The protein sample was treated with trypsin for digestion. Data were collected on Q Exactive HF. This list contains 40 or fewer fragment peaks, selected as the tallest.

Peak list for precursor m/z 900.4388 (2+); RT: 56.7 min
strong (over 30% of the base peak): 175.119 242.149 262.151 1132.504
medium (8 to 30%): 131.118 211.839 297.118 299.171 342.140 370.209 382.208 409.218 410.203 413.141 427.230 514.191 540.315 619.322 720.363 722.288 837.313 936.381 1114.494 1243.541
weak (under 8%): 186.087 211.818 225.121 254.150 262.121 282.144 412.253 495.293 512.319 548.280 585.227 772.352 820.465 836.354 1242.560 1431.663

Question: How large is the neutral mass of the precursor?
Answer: A neutral mass of 1798.863 Da follows from (m/z − 1.00728) × 2.

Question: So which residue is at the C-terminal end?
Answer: That is arginine (R).

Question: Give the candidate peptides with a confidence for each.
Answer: LQQGLQPVVDHATC[Trioxidation]SR (0.90)

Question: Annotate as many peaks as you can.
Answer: y2 (262.151) | y1 (175.119) | y10 (1132.504) | b2 (242.149) | b4-17 (410.203) | y6 (722.288) | y7 (837.313) | int. QGL (299.171) | b4 (427.230) | y3 (413.141) | y8 (936.381) | b4-18 (409.218) | y4 (514.191) | y11-17 (1243.541) | int. PVVDHA (619.322) | b3 (370.209) | b5 (540.315) | y10-18 (1114.494) | b2-17 (225.121) | int. PVVDH (548.280) | int. QG (186.087) | y11-18 (1242.560) | a5 (512.319) | y5 (585.227)

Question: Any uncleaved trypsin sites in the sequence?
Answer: None were missed.

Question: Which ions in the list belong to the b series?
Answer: b2, b3, b4 and b5.

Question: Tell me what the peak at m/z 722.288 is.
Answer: The m/z 722.288 peak is y6, meaning the last 6 residues (HATCSR), charge 1+.

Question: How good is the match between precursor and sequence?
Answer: Error in ppm: -0.1 (calculated m/z 900.4389).